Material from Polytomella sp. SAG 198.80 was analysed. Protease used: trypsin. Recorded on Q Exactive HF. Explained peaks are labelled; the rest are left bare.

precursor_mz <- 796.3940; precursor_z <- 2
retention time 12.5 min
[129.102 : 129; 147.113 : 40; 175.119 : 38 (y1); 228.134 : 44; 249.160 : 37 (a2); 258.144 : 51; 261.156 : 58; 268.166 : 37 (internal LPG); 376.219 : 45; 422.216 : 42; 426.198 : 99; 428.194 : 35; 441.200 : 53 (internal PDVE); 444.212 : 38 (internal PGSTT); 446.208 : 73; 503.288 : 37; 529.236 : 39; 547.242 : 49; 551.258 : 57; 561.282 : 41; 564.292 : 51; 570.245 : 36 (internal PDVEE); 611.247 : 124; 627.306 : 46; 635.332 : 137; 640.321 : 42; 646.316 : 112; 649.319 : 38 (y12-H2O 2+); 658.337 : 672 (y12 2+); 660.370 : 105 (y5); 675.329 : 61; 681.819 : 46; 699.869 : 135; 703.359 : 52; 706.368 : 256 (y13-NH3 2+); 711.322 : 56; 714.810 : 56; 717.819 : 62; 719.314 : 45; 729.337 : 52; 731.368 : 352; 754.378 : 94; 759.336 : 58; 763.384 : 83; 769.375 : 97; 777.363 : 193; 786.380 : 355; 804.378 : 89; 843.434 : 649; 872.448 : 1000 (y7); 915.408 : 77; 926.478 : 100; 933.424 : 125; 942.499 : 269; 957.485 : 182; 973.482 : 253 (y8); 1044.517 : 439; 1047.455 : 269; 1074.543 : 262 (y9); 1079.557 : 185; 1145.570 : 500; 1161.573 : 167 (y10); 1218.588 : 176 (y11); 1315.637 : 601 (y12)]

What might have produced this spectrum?
YLPGSTTPDVEEKR, probability 0.99

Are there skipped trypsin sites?
1 in total, after K13.